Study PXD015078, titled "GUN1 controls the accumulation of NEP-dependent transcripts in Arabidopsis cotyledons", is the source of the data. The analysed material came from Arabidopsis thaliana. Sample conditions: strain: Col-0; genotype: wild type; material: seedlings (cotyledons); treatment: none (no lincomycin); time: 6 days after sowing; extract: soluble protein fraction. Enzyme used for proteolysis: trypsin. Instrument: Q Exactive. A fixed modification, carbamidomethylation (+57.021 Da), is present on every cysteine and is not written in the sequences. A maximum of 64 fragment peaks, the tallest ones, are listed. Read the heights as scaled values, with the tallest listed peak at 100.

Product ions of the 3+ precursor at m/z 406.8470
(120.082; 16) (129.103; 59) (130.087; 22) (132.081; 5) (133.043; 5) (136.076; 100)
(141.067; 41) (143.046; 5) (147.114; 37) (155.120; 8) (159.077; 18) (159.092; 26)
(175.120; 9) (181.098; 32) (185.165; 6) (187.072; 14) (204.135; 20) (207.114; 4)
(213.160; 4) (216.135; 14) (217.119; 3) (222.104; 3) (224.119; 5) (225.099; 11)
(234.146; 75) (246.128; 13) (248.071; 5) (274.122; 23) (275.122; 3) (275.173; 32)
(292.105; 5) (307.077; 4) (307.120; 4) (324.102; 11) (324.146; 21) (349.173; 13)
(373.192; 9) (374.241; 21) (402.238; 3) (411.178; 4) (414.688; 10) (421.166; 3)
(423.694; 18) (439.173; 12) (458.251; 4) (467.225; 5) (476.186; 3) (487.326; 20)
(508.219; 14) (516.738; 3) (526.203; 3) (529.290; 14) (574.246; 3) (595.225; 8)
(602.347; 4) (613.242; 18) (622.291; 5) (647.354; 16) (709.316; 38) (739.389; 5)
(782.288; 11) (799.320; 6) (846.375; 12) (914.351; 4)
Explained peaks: 147.114 (y1 +K) | 234.146 (y2 +S) | 349.173 (y3 +D) | 622.291 (y5 +CL) | 709.316 (y6 +S) | 846.375 (y7 +H) | 423.694 (y7 2+) | 516.738 (y8 2+ +W) | 574.246 (y9 2+ +D) | 187.072 (b2 +AD) | 129.103 (y1-H2O) | 130.087 (y1-NH3) | 216.135 (y2-H2O) | 217.119 (y2-NH3) | 414.688 (y7-H2O 2+) | 508.219 (y8-NH3 2+) | 159.077 (a2) | 411.178 (int WHS) | 439.173 (int DWH) | 476.186 (int SCLD) | 526.203 (int DWHS) | 133.043 (imm C(cam)) | 159.092 (imm W)
Putative peptide: ADWHSCLDSK
ID confidence: very strong, 99%
Chemical formula: C51H75N15O18S; Cleavages seen: 8 of 9; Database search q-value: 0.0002; Precursor neutral mass: 1217.519 Da